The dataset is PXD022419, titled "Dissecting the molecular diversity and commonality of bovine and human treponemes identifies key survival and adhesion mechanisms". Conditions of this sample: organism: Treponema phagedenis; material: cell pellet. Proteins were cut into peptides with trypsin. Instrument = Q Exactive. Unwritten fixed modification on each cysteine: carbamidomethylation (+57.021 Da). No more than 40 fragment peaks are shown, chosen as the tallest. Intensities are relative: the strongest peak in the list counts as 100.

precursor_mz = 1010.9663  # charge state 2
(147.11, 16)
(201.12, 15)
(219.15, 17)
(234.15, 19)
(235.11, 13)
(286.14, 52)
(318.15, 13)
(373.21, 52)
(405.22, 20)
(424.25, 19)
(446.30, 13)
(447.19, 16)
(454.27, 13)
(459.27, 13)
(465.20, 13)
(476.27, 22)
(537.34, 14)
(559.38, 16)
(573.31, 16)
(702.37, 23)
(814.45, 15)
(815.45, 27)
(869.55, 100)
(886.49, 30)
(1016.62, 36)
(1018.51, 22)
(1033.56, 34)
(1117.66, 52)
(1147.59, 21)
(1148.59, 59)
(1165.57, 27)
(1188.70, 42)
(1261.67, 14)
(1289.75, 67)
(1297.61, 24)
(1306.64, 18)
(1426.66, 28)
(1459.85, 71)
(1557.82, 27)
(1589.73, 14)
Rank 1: LGDFYEMFNEDAIEISK
Estimated probability: 90%
Also possible: none
Modifications: none; Formula: C91H133N19O31S; Monoisotopic mass: 2019.9136 Da; Precursor error: +2.2 ppm; Backbone bonds with an ion: 6 of 16; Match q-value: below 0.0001; Protein: DNA mismatch repair protein MutS (mutS, A0A0B7GVD8); Position in protein: 28-44; Observed mass: 2019.918 Da; Order not fixed by the main ion series: L1-D3, F4-M7, N9-I13, E14-I15
Fragment annotation:
ion	m/z
y1	147.11
y2	234.15
b3	286.14
y4	476.27
y9	1018.51
y10	1165.57
Likely co-fragmented peptide: FVAETMLSEMQNAGSGNIDFAIQNAGGVR/3 at m/z 1009.82, with y5 459.27, y6 573.31, y8 814.45, y11 1147.59